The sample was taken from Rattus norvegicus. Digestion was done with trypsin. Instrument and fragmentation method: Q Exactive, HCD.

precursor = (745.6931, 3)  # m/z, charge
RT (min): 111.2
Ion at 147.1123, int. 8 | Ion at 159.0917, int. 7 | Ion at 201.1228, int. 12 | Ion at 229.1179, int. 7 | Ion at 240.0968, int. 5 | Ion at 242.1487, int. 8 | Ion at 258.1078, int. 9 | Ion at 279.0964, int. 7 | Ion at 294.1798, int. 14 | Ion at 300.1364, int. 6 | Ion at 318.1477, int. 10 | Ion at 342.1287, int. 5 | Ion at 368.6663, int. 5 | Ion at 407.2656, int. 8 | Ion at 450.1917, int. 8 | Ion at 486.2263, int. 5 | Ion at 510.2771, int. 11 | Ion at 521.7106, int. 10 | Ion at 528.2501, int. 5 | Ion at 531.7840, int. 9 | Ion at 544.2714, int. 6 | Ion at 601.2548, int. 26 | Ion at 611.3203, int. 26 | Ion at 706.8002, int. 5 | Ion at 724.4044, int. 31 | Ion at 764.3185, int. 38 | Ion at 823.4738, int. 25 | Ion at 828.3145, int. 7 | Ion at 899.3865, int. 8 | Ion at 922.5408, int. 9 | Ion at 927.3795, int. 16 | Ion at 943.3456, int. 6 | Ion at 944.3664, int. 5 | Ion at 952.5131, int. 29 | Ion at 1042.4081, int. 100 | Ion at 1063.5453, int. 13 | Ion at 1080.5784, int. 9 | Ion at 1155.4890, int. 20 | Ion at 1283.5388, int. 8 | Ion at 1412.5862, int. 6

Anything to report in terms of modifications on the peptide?
No modification to report.

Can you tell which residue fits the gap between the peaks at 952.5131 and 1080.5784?
They sit 128.0653 apart, and that matches glutamine (Q) (residue mass 128.0586).

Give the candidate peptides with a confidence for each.
* VDRDDYYDLQEVLTCLFK, almost certain

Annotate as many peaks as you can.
[(147.1123, "y1"), (294.1798, "y2"), (407.2656, "y3"), (510.2771, "y4"), (611.3203, "y5"), (724.4044, "y6"), (823.4738, "y7"), (952.5131, "y8"), (1080.5784, "y9"), (486.2263, "b4"), (601.2548, "b5"), (764.3185, "b6"), (927.3795, "b7"), (1042.4081, "b8"), (521.7106, "b8++"), (1155.4890, "b9"), (1283.5388, "b10"), (1412.5862, "b11"), (706.8002, "b11++"), (1063.5453, "y9-NH3"), (531.7840, "y9-H2O++"), (899.3865, "a7"), (201.1228, "int DL-CO"), (229.1179, "int DL"), (240.0968, "int QE-H2O"), (242.1487, "int LQ"), (258.1078, "int QE"), (279.0964, "int DY"), (300.1364, "int LTC-H2O"), (318.1477, "int LTC")]

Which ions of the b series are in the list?
b4, b5, b6, b7, b8, b9, b10 and b11.

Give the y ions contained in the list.
y1, y2, y3, y4, y5, y6, y7, y8 and y9.

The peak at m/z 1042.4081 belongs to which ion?
That's b8 at m/z 1042.4081, in other words the first 8 residues (VDRDDYYD), charge 1+.